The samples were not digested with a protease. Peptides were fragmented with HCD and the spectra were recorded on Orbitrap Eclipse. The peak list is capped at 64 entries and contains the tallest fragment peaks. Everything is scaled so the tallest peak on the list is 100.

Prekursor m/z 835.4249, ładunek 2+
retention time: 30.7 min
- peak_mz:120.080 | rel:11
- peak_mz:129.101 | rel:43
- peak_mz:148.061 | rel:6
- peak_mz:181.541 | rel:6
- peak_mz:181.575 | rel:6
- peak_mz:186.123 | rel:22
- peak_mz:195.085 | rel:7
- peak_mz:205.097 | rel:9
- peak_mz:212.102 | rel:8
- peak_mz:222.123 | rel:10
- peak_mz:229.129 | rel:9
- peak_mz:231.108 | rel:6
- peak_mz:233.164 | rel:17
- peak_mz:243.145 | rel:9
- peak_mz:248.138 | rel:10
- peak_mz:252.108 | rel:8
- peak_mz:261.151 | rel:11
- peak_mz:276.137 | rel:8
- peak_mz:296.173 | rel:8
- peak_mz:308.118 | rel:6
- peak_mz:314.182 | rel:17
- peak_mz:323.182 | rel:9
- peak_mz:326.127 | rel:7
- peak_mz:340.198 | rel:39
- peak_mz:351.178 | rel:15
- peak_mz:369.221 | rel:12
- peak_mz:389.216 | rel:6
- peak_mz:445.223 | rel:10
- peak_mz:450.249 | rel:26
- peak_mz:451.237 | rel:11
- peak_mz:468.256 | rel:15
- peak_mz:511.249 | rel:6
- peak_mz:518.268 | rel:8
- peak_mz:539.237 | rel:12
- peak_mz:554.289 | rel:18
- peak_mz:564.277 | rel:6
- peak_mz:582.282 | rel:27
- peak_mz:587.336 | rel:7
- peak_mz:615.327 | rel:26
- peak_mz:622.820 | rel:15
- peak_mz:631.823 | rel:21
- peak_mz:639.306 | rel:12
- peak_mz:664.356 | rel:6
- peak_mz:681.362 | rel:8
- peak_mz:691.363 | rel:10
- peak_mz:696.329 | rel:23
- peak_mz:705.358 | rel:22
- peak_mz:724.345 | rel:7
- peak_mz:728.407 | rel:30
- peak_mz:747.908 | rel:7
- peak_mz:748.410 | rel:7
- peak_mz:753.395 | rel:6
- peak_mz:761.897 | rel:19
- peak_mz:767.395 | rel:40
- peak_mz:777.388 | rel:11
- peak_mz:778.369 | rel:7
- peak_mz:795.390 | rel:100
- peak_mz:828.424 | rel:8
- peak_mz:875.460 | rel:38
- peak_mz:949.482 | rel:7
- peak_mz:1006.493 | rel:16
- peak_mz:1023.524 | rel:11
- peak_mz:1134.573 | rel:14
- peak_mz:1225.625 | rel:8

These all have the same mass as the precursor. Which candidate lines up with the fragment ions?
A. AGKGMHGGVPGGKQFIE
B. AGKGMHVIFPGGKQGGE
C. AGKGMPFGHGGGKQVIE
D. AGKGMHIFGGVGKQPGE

Best fit: A

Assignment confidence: high
Ion assignments: {"imm(F)": 120.080, "y1": 148.061, "internal GK": 186.123, "internal PGG": 212.102, "internal GKG": 243.145, "internal QF-CO": 248.138, "internal HGG": 252.108, "internal QF": 276.137, "b4-H2O": 296.173, "b4": 314.182, "internal GMH": 326.127, "internal PGGK": 340.198, "internal HGGV": 351.178, "internal QFI": 389.216, "b5": 445.223, "internal PGGKQ": 468.256, "y4-H2O": 518.268, "a6": 554.289, "b6-H2O": 564.277, "b6": 582.282, "internal PGGKQF": 615.327, "b14-H2O^2": 622.820, "b14^2": 631.823, "b7": 639.306, "y5": 664.356, "b8": 696.329, "b15^2": 705.358, "b16-NH3^2": 753.395, "b16^2": 761.897, "a9": 767.395, "b9-H2O": 777.388, "b9-NH3": 778.369, "b9": 795.390, "y8": 875.460, "b11": 949.482, "b12": 1006.493, "b13": 1134.573, "y12": 1225.625}